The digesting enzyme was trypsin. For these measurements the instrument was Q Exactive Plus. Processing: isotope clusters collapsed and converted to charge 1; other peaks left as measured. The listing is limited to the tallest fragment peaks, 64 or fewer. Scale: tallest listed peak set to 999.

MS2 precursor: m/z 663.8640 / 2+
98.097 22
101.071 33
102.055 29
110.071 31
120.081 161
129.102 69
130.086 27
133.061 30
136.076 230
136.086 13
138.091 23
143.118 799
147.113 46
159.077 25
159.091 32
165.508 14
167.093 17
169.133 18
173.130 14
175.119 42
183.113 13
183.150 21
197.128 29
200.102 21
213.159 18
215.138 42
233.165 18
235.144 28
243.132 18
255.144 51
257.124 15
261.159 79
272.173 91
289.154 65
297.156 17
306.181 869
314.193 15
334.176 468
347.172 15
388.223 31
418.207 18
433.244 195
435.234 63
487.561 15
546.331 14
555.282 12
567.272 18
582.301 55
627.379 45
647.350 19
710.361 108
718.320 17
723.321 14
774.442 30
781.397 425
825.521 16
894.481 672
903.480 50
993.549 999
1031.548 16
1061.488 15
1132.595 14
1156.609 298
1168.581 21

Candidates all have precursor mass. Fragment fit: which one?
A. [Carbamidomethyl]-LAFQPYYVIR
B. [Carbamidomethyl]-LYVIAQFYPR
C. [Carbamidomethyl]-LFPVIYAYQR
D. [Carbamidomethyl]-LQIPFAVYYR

Candidate B.

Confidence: probable, 85%
Peak labels: {"101.071": "imm Q", "120.081": "imm F", "136.076": "imm Y", "143.118": "a1+", "175.119": "y1+", "200.102": "AQ internal", "213.159": "VI internal", "255.144": "y2-NH3+", "272.173": "y2+", "306.181": "a2+", "334.176": "b2+", "347.172": "y5-NH3++", "418.207": "y3-NH3+", "433.244": "b3+", "435.234": "y3+", "546.331": "b4+", "582.301": "y4+", "710.361": "y5+", "781.397": "y6+", "894.481": "y7+", "993.549": "y8+", "1156.609": "y9+"}